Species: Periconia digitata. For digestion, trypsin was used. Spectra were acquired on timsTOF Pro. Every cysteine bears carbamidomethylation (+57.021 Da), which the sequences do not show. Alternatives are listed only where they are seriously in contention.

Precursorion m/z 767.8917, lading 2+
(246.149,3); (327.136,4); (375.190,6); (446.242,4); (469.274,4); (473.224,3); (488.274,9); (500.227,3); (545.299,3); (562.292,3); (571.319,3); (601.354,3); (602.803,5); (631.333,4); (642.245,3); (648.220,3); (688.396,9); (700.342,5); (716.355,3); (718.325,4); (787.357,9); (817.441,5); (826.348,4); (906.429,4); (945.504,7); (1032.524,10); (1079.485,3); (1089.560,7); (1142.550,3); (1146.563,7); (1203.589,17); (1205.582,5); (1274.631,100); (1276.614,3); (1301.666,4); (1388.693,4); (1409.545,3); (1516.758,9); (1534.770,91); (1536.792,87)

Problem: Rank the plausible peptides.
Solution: FIAGGGSQESIIEAR (prob. 99%)

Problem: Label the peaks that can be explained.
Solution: 446.242 [b(5)], 488.274 [y(4)], 688.396 [y(6)], 700.342 [b(8)-H2O], 817.441 [y(7)], 945.504 [y(8)], 1032.524 [y(9)], 1089.560 [y(10)], 1146.563 [y(11)], 1203.589 [y(12)], 1274.631 [y(13)]

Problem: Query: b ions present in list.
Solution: b5.

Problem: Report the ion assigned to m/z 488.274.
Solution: m/z 488.274 is due to y(4), that is, the last 4 residues (IEAR), charge 1+.